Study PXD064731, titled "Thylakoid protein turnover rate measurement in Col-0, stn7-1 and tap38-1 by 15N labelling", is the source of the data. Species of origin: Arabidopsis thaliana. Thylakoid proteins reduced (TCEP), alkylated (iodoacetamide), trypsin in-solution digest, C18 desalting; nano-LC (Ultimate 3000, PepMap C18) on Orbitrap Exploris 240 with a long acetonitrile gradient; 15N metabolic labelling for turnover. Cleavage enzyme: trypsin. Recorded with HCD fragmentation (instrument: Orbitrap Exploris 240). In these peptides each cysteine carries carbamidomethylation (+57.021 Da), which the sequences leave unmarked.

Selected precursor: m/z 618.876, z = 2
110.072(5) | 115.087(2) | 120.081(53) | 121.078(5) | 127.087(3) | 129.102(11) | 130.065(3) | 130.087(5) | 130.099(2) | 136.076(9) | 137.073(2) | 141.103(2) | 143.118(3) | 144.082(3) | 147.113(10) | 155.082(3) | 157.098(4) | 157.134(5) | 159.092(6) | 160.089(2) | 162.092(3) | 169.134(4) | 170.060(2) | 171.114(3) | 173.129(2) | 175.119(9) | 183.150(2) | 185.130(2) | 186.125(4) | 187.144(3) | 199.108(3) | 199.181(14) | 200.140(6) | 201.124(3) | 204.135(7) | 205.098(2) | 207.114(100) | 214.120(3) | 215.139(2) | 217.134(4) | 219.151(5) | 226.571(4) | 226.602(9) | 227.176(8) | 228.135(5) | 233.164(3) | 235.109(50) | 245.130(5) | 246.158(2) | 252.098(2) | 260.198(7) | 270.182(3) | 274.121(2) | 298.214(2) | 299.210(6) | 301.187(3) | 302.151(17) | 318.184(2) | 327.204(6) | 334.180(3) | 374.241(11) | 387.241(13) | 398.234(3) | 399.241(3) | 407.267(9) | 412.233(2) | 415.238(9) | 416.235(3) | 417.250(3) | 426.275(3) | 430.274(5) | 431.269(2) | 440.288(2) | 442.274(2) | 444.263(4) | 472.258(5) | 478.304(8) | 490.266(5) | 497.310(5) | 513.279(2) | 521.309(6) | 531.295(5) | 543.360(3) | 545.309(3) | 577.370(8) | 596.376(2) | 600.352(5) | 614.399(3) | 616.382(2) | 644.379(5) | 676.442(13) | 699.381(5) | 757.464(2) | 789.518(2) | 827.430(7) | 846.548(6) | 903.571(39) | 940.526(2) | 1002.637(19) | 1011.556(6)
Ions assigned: 147.113: y1; 260.198: y2; 407.267: y3; 478.304: y4; 577.370: y5; 676.442: y6; 789.518: y7; 846.548: y8; 903.571: y9; 1002.637: y10; 235.109: b2; 334.180: b3; 129.102: y1-H2O; 130.087: y1-NH3; 207.114: a2; 143.118: int(GI-CO); 157.098: int(VG); 171.114: int(GI); 214.120: int(VGG); 228.135: int(GGI); 270.182: int(GIV); 318.184: int(VAF); 327.204: int(VGGI); 417.250: int(VVAF); 431.269: int(VAFL); 120.081: Imm-F
Top hit: SFVGGIVVAFLK (very high, 99%)
Modifications: none; Elemental formula: C61H97N13O14; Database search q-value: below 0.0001; Precursor neutral mass: 1235.737 Da; Order not fixed by the main ion series: S1-F2